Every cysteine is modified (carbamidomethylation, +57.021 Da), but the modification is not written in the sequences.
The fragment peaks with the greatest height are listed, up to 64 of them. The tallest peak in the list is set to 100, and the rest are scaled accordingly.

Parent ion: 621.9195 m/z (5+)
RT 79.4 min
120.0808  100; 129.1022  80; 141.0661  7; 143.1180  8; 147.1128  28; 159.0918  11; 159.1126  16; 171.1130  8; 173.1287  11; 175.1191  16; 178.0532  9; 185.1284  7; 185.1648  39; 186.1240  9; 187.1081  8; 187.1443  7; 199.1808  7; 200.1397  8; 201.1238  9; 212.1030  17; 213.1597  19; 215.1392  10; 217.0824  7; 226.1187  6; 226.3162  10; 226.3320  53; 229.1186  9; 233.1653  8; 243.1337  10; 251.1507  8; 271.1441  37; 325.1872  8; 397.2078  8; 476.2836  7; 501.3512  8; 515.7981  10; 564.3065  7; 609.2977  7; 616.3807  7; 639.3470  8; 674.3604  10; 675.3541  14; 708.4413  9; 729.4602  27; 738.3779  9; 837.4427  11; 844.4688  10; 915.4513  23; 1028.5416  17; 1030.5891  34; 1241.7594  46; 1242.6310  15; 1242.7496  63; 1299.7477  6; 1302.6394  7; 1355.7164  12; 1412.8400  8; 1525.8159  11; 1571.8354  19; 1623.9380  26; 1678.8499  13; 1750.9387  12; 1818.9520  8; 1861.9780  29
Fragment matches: 120.0808 is F immonium, 129.1022 is y1-H2O, 147.1128 is y1, 1623.9380 is y14, 1412.8400 is y12, 187.1443 is y3^2, 1302.6394 is b25^2, 1299.7477 is y11
Shortlist:
1. YGKDATNVGDEGGFAPNILENKEALELLK - tentative, 60%

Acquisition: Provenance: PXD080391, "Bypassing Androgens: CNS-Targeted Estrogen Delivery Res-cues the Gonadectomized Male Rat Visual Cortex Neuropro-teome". The biological material was derived from Rattus norvegicus. Experimental condition: strain: Brown Norway; material: visual cortex; treatment: orchiectomy. Proteolysis: trypsin. Data acquired on Orbitrap Exploris 480.